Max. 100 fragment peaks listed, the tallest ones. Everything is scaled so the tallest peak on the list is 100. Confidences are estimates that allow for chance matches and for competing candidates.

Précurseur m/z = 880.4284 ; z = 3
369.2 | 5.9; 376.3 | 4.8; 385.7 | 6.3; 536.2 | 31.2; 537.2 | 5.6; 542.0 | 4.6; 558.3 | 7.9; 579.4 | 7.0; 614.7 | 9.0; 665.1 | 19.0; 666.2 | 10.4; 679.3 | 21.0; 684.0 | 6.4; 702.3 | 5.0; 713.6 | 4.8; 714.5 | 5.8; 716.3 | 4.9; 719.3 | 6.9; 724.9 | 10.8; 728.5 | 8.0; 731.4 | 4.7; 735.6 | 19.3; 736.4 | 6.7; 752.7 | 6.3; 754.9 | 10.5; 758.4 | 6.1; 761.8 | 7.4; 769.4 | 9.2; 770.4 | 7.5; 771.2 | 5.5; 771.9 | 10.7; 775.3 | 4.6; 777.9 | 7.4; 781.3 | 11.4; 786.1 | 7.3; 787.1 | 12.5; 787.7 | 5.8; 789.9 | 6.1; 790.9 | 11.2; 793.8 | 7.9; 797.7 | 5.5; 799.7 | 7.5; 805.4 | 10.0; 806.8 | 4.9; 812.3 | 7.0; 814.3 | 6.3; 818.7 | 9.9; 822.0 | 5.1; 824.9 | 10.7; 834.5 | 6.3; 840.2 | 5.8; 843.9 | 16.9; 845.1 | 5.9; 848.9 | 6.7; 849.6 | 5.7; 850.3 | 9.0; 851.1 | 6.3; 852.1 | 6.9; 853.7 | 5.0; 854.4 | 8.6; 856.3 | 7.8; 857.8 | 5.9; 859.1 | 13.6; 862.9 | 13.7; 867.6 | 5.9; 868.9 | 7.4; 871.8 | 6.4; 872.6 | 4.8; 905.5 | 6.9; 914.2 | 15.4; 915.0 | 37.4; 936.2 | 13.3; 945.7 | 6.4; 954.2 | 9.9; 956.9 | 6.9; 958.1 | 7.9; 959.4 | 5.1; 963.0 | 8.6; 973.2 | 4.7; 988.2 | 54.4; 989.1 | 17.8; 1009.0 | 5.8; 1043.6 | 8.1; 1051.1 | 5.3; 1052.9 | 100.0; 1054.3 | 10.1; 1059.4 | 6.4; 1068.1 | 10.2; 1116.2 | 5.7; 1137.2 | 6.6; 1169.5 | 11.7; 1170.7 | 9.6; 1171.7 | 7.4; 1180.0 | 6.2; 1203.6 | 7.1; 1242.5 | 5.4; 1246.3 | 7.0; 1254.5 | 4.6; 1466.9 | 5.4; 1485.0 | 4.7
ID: (+229.16)-AYHEQLSVAEITNAAFEPASMM
Posterior probability: 0.90
Close rivals: n/a
Backbone bonds with an ion: 8 of 21
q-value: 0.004
Source protein: Tubulin alpha chain (PAPYR_3322, A0ABQ8UMB2)
Protein's organism: Paratrimastix pyriformis
Marked peaks:
ion	m/z
y5	536.2
y5 isotope	537.2
b9²⁺	614.7
y6	665.1
y6 isotope	666.2
b10²⁺	679.3
y7	812.3
b13²⁺	843.9
b15²⁺	914.2
y9-H2O	936.2
y9	954.2
b16²⁺	988.2
b17-H2O²⁺	1043.6
b17²⁺	1052.9
y10	1068.1
y11	1169.5

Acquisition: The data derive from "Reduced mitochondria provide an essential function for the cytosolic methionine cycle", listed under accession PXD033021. Species: Paratrimastix pyriformis. Sample conditions: material: cells; tmt channels: differential centrifugation subcellular fractions (LOPIT). Proteolytic enzyme: trypsin. MS/MS on Orbitrap Fusion, fragmentation by CID. Fragment m/z values are accurate only to about 0.5.